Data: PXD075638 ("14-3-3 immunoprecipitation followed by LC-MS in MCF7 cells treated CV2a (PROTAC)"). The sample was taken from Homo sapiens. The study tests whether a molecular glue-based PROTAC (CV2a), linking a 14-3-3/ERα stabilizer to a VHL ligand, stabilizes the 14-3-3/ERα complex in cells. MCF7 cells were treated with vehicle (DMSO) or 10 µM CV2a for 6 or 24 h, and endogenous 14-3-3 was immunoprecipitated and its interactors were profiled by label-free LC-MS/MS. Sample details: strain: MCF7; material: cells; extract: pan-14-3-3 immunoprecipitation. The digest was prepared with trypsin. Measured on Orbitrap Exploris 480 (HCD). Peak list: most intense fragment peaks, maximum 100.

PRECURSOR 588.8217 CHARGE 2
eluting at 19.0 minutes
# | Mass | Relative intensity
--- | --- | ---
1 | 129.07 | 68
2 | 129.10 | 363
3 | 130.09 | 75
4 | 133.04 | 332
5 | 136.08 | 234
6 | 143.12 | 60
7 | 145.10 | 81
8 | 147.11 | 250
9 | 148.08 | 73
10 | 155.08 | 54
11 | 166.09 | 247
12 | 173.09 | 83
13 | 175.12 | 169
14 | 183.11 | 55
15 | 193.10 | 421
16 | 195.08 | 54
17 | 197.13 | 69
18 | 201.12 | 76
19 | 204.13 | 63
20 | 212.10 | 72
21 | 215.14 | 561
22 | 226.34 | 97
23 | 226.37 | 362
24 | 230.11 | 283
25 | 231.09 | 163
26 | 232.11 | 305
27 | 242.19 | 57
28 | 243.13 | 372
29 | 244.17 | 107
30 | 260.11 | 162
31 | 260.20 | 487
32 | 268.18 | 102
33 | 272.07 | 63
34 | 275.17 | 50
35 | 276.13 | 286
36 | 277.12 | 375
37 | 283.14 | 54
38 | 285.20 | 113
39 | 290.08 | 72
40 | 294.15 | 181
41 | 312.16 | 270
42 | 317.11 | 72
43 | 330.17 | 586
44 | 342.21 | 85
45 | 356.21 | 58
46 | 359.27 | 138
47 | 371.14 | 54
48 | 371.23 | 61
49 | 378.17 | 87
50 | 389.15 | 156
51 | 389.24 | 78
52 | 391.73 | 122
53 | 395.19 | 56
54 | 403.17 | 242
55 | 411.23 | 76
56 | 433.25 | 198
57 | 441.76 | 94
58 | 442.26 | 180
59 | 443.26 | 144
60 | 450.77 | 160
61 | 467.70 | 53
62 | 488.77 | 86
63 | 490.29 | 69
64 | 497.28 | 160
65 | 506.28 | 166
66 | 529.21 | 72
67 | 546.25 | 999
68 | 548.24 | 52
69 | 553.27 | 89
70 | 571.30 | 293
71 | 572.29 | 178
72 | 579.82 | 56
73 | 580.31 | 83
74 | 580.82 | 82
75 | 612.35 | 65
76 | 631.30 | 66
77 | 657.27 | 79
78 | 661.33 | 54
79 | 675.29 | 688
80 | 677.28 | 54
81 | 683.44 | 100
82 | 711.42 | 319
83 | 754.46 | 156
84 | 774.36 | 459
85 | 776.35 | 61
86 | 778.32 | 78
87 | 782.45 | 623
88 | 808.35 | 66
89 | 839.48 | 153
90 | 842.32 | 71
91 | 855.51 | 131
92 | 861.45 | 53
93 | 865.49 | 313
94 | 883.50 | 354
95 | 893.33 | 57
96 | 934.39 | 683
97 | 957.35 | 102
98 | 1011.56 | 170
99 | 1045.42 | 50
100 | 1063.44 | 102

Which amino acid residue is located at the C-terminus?
It is phenylalanine (F).

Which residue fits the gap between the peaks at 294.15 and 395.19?
Gap of 101.04 observed, consistent with residue mass 101.05 for threonine (T).

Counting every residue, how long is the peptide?
The peptide has 10 residues.

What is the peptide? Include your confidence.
{"KRPETVATQF": "99%"}

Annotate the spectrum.
166.09 -> y(1) | 294.15 -> y(2) | 395.19 -> y(3) | 285.20 -> b(2) | 612.35 -> b(5) | 711.42 -> b(6) | 356.21 -> b(6)^2+ | 782.45 -> b(7) | 391.73 -> b(7)^2+ | 883.50 -> b(8) | 442.26 -> b(8)^2+ | 1011.56 -> b(9) | 506.28 -> b(9)^2+ | 148.08 -> y(1)-H2O | 276.13 -> y(2)-H2O | 277.12 -> y(2)-NH3 | 378.17 -> y(3)-NH3 | 268.18 -> b(2)-NH3 | 865.49 -> b(8)-H2O | 433.25 -> b(8)-H2O^2+ | 497.28 -> b(9)-H2O^2+ | 754.46 -> a(7) | 855.51 -> a(8) | 579.82 -> parent-H2O^2+ | 580.31 -> parent-NH3^2+ | 312.16 -> internal ETV-H2O | 330.17 -> internal ETV

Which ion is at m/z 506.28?
m/z 506.28 is due to b(9)^2+, that is, the first 9 residues (KRPETVATQ), charge 2+.

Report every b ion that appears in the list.
b2, b5, b6, b7, b8 and b9.